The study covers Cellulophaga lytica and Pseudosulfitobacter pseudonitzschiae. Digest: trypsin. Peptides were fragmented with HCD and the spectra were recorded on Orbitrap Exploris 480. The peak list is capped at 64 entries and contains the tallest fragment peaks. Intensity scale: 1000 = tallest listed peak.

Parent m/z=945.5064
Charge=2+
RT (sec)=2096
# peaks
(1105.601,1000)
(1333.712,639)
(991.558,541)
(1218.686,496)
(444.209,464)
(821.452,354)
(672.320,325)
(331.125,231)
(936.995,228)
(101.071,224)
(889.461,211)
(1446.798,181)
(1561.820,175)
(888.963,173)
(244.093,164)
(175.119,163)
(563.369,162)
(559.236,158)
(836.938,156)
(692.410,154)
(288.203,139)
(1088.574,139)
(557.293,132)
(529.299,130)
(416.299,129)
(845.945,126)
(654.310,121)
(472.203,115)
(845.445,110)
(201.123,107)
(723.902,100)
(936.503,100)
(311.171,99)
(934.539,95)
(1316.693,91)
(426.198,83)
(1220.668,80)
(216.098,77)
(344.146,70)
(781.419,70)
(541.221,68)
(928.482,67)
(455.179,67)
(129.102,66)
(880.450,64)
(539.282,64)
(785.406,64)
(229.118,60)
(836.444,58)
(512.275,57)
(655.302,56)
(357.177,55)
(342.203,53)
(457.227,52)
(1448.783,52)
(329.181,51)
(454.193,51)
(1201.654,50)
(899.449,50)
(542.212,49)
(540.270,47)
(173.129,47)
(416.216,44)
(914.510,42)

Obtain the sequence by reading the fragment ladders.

In neutral form, the 2+ precursor at m/z 945.5064 has a mass of 1888.998 Da.

For the y series, read from the C-terminus and start from water plus a proton (19.018):
y1 175.119: +156.101 = R
y2 288.203: +113.084 = L/I
y3 416.299: +128.096 = K
y4 563.369: +147.070 = F
y5 692.410: +129.041 = E
y6 821.452: +129.042 = E
y7 934.539: +113.087 = L/I
y8 991.558: +57.019 = G
y9 1105.601: +114.043 = N
y10 1218.686: +113.085 = L/I
y11 1333.712: +115.026 = D
y12 1446.798: +113.086 = L/I
y13 1561.820: +115.022 = D
The whole peptide (MH+) lies 328.19 above the last y ion, matching residues not identified by this step

Reading the b ions from the N-terminus, with a proton (1.007) as the start:
b2 201.123: +200.116 = a gap that could be L/I + S, or T + V
b3 329.181: +128.058 = Q
b4 444.209: +115.028 = D
b5 557.293: +113.084 = L/I
b6 672.320: +115.027 = D
b7 785.406: +113.086 = L/I
b8 899.449: +114.043 = N

Result: [200.116]QDLDLNGLEEFKLR, incomplete where a mass is shown. Read L as L or I.

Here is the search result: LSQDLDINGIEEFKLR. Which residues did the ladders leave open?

Gap 200.116 -> LS (200.116)
Calculated mass 1888.989 Da; observed 1888.998 Da.

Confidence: very high, 99%
Explained peaks: 101.071 [immonium Q]; 173.129 [a2]; 175.119 [y1]; 201.123 [b2]; 216.098 [internal SQ]; 229.118 [internal DL]; 244.093 [internal QD]; 288.203 [y2]; 311.171 [b3-H2O]; 329.181 [b3]; 331.125 [internal SQD]; 342.203 [internal LDI]; 344.146 [internal DLD]; 357.177 [internal QDL]; 416.216 [a4]; 416.299 [y3]; 426.198 [b4-H2O]; 444.209 [b4]; 457.227 [internal DLDI]; 472.203 [internal QDLD]; 529.299 [a5]; 539.282 [b5-H2O]; 540.270 [b5-NH3]; 557.293 [b5]; 563.369 [y4]; 654.310 [b6-H2O]; 672.320 [b6]; 692.410 [y5]; 723.902 [y12²⁺]; 781.419 [y13²⁺]; 785.406 [b7]; 821.452 [y6]; 836.444 [y14-H2O²⁺]; 836.938 [y14-NH3²⁺]; 845.445 [y14²⁺]; 845.945 [y14²⁺ isotope]; 880.450 [y15-NH3²⁺]; 888.963 [y15²⁺]; 889.461 [y15²⁺ isotope]; 899.449 [b8]; 934.539 [y7]; 936.503 [parent-H2O²⁺]; 936.995 [parent-NH3²⁺]; 991.558 [y8]; 1088.574 [y9-NH3]; 1105.601 [y9]; 1201.654 [y10-NH3]; 1218.686 [y10]; 1316.693 [y11-NH3]; 1333.712 [y11]; 1446.798 [y12]; 1561.820 [y13]